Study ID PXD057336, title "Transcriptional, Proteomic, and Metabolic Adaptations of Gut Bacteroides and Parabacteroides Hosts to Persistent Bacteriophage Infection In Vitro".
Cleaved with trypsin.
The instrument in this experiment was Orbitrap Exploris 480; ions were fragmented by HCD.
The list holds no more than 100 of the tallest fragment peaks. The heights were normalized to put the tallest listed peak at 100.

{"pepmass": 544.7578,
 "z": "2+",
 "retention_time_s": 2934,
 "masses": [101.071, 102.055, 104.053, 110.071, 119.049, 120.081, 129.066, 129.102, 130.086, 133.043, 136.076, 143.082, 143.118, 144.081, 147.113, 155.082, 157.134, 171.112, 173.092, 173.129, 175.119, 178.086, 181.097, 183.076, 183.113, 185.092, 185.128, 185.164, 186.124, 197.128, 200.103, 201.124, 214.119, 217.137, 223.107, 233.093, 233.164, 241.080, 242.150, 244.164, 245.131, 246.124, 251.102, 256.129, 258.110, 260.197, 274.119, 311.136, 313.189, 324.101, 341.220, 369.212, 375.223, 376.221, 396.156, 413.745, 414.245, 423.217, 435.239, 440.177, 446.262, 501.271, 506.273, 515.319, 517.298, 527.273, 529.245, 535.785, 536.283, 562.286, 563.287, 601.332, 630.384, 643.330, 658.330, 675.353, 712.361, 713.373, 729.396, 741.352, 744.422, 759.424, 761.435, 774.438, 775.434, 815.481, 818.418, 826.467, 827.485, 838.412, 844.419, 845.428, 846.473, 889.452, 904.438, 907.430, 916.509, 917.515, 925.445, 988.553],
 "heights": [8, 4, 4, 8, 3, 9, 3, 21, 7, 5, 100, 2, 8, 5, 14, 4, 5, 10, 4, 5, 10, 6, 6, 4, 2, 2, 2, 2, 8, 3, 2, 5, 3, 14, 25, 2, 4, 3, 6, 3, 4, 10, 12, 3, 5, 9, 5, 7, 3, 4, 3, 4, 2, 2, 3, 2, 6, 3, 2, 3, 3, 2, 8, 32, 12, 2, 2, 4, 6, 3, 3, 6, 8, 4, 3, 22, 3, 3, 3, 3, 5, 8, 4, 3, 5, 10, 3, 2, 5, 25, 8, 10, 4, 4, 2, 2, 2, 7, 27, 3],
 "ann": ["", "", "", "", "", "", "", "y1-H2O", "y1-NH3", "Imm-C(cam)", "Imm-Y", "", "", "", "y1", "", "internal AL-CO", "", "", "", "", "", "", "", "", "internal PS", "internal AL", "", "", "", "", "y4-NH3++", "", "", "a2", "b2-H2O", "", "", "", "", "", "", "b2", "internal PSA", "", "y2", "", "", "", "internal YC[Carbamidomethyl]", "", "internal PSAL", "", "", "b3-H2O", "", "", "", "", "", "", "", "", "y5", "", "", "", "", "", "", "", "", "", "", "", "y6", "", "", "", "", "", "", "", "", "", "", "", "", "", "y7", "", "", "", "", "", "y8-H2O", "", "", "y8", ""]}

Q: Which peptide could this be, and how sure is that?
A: YSYC[Carbamidomethyl]PSALK 0.99
Probable co-eluting peptide: VAAAVLADGTAK, charge 2, m/z 543.81; its peaks: 171.11 b2, 242.15 b3, 313.19 b4, 376.22 y4, 562.29 y6, 774.44 y8, 916.51 y10